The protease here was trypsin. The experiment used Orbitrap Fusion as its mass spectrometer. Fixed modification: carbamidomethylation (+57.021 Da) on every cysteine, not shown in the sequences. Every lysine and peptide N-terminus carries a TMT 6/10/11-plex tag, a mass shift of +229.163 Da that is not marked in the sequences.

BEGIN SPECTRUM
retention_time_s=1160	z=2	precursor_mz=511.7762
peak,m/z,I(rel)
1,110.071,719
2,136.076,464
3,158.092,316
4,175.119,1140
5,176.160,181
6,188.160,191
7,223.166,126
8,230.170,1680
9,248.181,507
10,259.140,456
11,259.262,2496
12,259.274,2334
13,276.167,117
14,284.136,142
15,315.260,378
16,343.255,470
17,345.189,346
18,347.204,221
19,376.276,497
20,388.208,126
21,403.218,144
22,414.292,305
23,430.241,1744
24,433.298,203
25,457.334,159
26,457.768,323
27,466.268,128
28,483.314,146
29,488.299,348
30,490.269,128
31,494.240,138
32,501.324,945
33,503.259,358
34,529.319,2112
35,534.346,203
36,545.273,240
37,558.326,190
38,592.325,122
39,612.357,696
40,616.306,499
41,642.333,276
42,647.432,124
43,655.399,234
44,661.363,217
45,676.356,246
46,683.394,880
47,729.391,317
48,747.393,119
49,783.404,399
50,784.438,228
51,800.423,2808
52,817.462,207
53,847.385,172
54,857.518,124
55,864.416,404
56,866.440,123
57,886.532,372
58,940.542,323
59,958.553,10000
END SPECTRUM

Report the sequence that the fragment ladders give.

Precursor neutral mass is 1021.538 Da (m/z 511.7762, charge state 2+).

y series, C-terminal residue first, counted from water plus a proton (19.018):
y1 175.119: +156.101 = R
y2 276.167: +101.048 = T
y3 347.204: +71.037 = A
y4 494.240: +147.036 = M(+15.99)
Delta mass, final y ion to intact peptide (MH+): 528.31 = a gap of unknown composition

Reading the b ions from the N-terminus, with a proton (1.007) as the start:
b1 343.255: +342.248 = L/I with the terminal +229.16
b2 414.292: +71.037 = A
b3 529.319: +115.027 = D
b4 676.356: +147.037 = M(+15.99)
b5 747.393: +71.037 = A
From: last b ion; to: whole peptide (MH+ - H2O); difference: 257.14 = tentatively R + T, order unknown

Answer: the peptide is LADM(ox)ATR, with calculated mass 1021.543 Da. The steps do not tell L from I, so the letters chosen there are not shown by the ladders.

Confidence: strong
Peak annotations: 158.092 [y1-NH3], 175.119 [y1], 230.170 [whole tag], 259.140 [y2-NH3], 276.167 [y2], 315.260 [a1], 343.255 [b1], 347.204 [y3], 414.292 [b2], 430.241 [y4-CH4SO], 494.240 [y4], 501.324 [a3], 529.319 [b3], 612.357 [b4-CH4SO], 616.306 [y6-CH4SO], 676.356 [b4], 683.394 [b5-CH4SO], 747.393 [b5], 784.438 [b6-CH4SO]